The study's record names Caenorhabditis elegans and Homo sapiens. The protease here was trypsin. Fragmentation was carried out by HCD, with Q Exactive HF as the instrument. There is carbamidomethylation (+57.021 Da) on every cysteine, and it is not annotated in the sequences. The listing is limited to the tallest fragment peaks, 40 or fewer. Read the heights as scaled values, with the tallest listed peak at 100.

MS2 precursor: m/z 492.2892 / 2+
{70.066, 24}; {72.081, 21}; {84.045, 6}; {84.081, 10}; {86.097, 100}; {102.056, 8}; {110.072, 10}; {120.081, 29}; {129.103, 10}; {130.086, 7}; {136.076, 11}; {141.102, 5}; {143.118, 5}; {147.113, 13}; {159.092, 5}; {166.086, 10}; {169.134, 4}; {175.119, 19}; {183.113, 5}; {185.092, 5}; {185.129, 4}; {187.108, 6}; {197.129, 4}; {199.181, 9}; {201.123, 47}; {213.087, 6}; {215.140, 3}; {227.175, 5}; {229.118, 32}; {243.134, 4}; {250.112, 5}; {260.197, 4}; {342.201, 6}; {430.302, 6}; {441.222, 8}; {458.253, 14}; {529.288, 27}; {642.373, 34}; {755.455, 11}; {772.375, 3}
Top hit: DLILAPWR (very strong)
PTMs: none; Calculated mass: 982.5600 Da; Bond coverage: 5 of 7; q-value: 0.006; Source protein: Uncharacterized protein (CELE_K03B8.6, Q21182); Residues: 104-111; Residues the ladder does not order: D1-L2, P6-W7
Identified fragments: immonium L/I = 86.097; a2 = 201.123; y5 = 642.373; b2 = 229.118; y4 = 529.288; immonium P = 70.066; y1 = 175.119; y3 = 458.253; y6 = 755.455; int LI-CO = 199.181; y3-NH3 = 441.222; b3 = 342.201; int LI = 227.175; immonium W = 159.092; int LA = 185.129